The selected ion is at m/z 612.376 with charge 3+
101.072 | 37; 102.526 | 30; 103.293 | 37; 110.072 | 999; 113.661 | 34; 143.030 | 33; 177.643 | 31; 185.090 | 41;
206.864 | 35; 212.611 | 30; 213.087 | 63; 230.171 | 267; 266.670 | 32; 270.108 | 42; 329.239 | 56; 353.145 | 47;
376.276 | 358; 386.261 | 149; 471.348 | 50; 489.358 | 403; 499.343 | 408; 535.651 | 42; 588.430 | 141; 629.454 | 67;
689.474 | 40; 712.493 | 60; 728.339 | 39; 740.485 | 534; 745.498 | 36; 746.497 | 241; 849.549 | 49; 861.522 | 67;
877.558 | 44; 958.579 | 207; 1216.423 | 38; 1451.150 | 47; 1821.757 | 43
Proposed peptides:
* (+229.16)-VGILQHPDGTVLK(+229.16) [near certain]
Modifications: a TMT 6/10/11-plex tag on the N-terminus and a TMT 6/10/11-plex tag on K13; Formula: C78[13C]8H145N19[15N]2O22; Matched intensity: 85%; Source protein: Inositol polyphosphate multikinase (IPMK, Q8NFU5); Protein positions: 63-75; Taxon: Homo sapiens; Order taken from the database: L4-Q5
Assigned peaks: [(110.072, "immonium H"), (740.485, "b5+"), (499.343, "b3+"), (489.358, "y2+"), (376.276, "y1+"), (230.171, "intact tag"), (746.497, "y5+"), (958.579, "y7+"), (386.261, "b2+"), (588.430, "y3+"), (861.522, "y6+"), (213.087, "internal-PD"), (712.493, "a5+"), (329.239, "b1+"), (471.348, "a3+"), (270.108, "internal-PDG"), (185.090, "internal-PD-CO"), (689.474, "y4+"), (101.072, "immonium Q")]

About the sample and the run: Organism: Homo sapiens. Experimental condition: material: lysate mix of HEK293, K-562, HepG2 cells and placenta; method: kinobeads pull-down, TMT labelled. Enzymatic digestion was performed using trypsin.